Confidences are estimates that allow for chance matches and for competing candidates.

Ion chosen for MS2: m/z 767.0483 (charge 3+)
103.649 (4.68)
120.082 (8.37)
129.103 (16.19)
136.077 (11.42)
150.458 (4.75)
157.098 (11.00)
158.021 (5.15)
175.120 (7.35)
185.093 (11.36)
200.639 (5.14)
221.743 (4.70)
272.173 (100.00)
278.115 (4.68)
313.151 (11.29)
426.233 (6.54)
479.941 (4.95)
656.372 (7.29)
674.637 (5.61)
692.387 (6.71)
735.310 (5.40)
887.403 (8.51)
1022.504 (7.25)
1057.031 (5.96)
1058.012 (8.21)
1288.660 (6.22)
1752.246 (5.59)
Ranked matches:
- SPAGLTNQGWKDSWDGVIDPR - 90%
PTMs: none
Elemental formula: C101H151N29O33
Calculated monoisotopic mass: 2298.1029 Da
Precursor mass error: +8.8 ppm
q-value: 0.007
Residues the ladder does not order: S1-P2, T6-D15, G16-D19
Assigned peaks: a2 at 157.098, y1 at 175.120, b2 at 185.093, y2 at 272.173, b4 at 313.151, b5 at 426.233, y6 at 656.372, y18++ at 1022.504, y19++ at 1058.012

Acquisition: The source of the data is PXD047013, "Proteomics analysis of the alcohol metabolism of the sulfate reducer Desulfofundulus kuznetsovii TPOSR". The sample is from Desulfofundulus sp. TPOSR. Conditions of this sample: strain: TPOSR (DSM 110707); genome: GCF_011393055.1; material: cells; treatment: methanol (20 mM) as electron donor; time: mid-exponential phase. The digest was prepared with trypsin. MS/MS on Orbitrap Exploris 480, fragmentation by HCD.